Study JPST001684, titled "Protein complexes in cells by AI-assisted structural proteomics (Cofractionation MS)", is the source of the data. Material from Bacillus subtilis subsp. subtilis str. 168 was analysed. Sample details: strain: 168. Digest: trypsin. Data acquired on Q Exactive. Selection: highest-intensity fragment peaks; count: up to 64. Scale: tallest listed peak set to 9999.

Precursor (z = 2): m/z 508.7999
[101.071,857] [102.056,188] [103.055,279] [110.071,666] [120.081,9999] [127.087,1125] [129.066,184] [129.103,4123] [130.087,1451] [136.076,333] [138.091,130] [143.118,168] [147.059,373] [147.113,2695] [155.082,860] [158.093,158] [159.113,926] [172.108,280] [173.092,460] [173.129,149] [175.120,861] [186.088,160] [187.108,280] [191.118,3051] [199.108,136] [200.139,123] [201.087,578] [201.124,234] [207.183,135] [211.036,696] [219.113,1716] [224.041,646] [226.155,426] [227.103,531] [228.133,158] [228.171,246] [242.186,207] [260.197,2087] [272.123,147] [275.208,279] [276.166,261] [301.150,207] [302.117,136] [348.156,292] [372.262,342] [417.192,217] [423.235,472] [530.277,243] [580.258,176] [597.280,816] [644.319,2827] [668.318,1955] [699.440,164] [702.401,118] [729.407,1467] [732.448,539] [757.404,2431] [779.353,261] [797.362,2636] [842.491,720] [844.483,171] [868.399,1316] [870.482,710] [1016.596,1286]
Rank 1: RMEINIIK - highly likely
Formula: C44H81N13O12S
Intensity explained: 36%
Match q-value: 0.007
Protein match: DNA methyltransferase A (dnmA, O31504)
Location: 360-367
Species: Bacillus subtilis
Observed mass: 1015.585 Da
Peaks accounted for:
- immonium E, 102.056
- y1-H2O, 129.103
- y1-NH3, 130.087
- y1, 147.113
- y2-H2O, 242.186
- y2, 260.197
- b3, 417.192
- b4, 530.277
- b5, 644.319
- a6, 729.407
- b6, 757.404
- a7, 842.491
- b7, 870.482
- prec, 1016.596